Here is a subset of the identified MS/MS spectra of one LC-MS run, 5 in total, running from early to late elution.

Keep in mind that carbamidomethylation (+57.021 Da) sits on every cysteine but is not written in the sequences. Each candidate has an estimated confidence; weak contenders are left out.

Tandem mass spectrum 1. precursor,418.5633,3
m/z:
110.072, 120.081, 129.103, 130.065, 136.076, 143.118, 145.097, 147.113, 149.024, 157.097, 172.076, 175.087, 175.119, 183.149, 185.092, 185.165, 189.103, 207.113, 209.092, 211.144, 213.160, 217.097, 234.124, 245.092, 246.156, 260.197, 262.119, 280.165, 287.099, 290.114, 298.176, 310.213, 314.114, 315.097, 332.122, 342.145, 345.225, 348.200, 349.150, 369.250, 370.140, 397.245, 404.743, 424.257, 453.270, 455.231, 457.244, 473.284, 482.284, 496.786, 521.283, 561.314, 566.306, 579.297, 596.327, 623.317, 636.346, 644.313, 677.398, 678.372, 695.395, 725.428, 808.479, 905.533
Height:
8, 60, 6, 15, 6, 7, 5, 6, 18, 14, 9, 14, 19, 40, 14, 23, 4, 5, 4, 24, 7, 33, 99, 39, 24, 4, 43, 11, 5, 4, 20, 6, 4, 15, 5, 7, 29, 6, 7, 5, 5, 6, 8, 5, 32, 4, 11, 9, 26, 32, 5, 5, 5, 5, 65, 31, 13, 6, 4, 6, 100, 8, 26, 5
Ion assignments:
175.119,y1
246.156,y2
345.225,y3
482.284,y4
596.327,y5
695.395,y6
348.200,y6++
808.479,y7
404.743,y7++
905.533,y8
453.270,y8++
496.786,y9++
262.119,b2
349.150,b3
455.231,b8++
579.297,y5-NH3
678.372,y6-NH3
561.314,y10-H2O++
245.092,b2-NH3
332.122,b3-NH3
234.124,a2
157.097,int(SP-CO)
183.149,int(PI-CO)
185.092,int(SP)
185.165,int(IV-CO)
211.144,int(PI)
213.160,int(IV)
280.165,int(SPI-H2O)
298.176,int(SPI)
310.213,int(PIV)
397.245,int(SPIV)
424.257,int(PIVN)
110.072,immonium H
120.081,immonium F
Match: NFSPIVNHVAR (firm)
Modified residues: none; Calculated monoisotopic mass: 1252.6677 Da; Protein: Copine-2 (CPNE2, Q96FN4); Taxon: Homo sapiens

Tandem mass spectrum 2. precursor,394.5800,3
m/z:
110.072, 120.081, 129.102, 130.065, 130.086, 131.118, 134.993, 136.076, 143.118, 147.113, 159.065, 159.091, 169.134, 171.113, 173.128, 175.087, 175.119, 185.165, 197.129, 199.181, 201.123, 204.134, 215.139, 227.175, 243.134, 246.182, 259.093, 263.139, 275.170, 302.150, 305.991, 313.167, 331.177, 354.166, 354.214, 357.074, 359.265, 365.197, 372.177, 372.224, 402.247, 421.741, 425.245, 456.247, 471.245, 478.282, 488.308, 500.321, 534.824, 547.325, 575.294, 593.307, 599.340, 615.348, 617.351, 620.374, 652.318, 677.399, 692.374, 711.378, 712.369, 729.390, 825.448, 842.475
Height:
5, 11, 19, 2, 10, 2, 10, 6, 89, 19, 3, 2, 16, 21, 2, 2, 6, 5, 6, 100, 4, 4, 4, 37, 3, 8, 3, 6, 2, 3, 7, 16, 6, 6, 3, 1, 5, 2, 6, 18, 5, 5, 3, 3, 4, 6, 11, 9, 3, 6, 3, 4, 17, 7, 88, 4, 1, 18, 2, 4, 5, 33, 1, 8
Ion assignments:
147.113,y1
204.134,y2
275.170,y3
372.224,y4
500.321,y5
615.348,y6
729.390,y7
365.197,y7++
842.475,y8
421.741,y8++
478.282,y9++
534.824,y10++
227.175,b2
129.102,y1-H2O
130.086,y1-NH3
354.214,y4-H2O
711.378,y7-H2O
712.369,y7-NH3
825.448,y8-NH3
199.181,a2
456.247,int(LLND)
Match: LLLLNDKPAGK (firm)
Modified residues: none; Calculated monoisotopic mass: 1180.7180 Da; Protein: Copine-2 (CPNE2, Q96FN4); Taxon: Homo sapiens

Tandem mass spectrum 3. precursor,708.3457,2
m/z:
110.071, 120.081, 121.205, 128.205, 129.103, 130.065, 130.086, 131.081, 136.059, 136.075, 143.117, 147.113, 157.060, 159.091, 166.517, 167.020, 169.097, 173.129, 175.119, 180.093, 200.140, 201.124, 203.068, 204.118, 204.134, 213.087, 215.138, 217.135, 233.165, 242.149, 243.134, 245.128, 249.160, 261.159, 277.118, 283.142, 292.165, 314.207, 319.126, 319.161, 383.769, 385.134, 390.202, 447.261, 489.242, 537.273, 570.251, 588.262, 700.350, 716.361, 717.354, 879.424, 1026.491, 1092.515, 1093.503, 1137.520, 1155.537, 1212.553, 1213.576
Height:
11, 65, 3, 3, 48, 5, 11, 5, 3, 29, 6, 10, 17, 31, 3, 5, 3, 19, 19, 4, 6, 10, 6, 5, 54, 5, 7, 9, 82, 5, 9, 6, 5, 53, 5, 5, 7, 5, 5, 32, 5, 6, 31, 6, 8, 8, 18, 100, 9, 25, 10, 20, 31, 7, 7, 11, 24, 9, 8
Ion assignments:
147.113,y1
204.134,y2
319.161,y3
588.262,y6
716.361,y7
879.424,y8
1026.491,y9
1155.537,y10
261.159,b2
390.202,b3
537.273,b4
1212.553,b10
129.103,y1-H2O
130.086,y1-NH3
570.251,y6-H2O
1137.520,y10-H2O
233.165,a2
215.138,int(LE-CO)
243.134,int(LE)
277.118,int(EF)
292.165,int(YK)
385.134,int(PGDD)
120.081,immonium F
136.075,immonium Y
Match: FLEFYKPGDDGK (firm)
Modified residues: none; Calculated monoisotopic mass: 1414.6769 Da; Protein: Copine-2 (CPNE2, Q96FN4); Taxon: Homo sapiens

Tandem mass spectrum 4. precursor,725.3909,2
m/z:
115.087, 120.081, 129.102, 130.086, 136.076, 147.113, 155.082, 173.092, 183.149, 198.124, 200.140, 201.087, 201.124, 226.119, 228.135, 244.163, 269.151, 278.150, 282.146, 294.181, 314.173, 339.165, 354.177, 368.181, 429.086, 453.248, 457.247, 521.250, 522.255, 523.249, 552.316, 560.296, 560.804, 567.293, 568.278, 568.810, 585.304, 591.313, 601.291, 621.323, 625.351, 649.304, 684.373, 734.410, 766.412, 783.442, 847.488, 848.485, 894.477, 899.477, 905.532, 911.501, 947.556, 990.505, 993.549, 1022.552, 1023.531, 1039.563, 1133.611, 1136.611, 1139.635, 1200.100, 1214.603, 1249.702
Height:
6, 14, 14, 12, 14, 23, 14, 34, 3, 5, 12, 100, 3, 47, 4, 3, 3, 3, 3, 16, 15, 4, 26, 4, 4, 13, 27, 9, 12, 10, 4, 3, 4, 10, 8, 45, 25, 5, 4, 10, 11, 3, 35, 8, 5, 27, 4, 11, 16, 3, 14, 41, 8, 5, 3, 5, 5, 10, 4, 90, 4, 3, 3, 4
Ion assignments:
147.113,y1
294.181,y2
457.247,y3
585.304,y4
684.373,y5
783.442,y6
911.501,y7
1039.563,y8
1136.611,y9
568.810,y9++
1249.702,y10
625.351,y10++
201.087,b2
314.173,b3
766.412,b7
993.549,b9
129.102,y1-H2O
130.086,y1-NH3
567.293,y4-H2O
568.278,y4-NH3
894.477,y7-NH3
560.296,y9-NH3++
522.255,b5-NH3
173.092,a2
198.124,int(PQ-CO)
200.140,int(QV-CO)
226.119,int(PQ)
228.135,int(QV)
354.177,int(PQQ)
453.248,int(PQQV)
552.316,int(PQQVV)
120.081,immonium F
136.076,immonium Y
Match: AELPQQVVQYFK (firm)
Modified residues: none; Calculated monoisotopic mass: 1448.7664 Da; Protein: Copine-2 (CPNE2, Q96FN4); Taxon: Homo sapiens

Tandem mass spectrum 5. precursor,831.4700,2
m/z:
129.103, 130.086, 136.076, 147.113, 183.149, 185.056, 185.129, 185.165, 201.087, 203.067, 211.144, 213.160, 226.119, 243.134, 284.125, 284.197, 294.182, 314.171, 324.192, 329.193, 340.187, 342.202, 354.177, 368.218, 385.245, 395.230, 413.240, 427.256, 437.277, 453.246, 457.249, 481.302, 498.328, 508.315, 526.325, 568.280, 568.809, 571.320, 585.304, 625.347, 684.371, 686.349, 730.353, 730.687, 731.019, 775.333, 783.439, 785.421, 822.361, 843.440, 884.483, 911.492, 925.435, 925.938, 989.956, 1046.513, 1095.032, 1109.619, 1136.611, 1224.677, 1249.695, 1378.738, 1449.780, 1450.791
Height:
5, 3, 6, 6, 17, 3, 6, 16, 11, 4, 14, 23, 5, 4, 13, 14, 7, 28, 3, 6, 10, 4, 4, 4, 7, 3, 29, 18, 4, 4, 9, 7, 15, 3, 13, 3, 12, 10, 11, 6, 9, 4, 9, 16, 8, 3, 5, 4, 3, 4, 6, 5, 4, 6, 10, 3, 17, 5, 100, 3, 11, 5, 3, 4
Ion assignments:
147.113,y1
294.182,y2
457.249,y3
585.304,y4
684.371,y5
783.439,y6
911.492,y7
1136.611,y9
568.809,y9++
1249.695,y10
625.347,y10++
1378.738,y11
1449.780,y12
213.160,b2
284.197,b3
413.240,b4
526.325,b5
129.103,y1-H2O
130.086,y1-NH3
568.280,y4-NH3
395.230,b4-H2O
508.315,b5-H2O
185.165,a2
385.245,a4
498.328,a5
183.149,int(LP-CO)
185.129,int(LA)
201.087,int(AE)
211.144,int(LP)
226.119,int(PQ)
243.134,int(EL)
314.171,int(LAE)
340.187,int(ELP)
354.177,int(PQQ)
427.256,int(LAEL)
453.246,int(PQQV)
136.076,immonium Y
1450.791,y12 isotope
Match: VLAELPQQVVQYFK (firm)
Modified residues: none; Calculated monoisotopic mass: 1660.9188 Da; Protein: Copine-2 (CPNE2, Q96FN4); Taxon: Homo sapiens

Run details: This one is from Homo sapiens. Fragmentation method: HCD.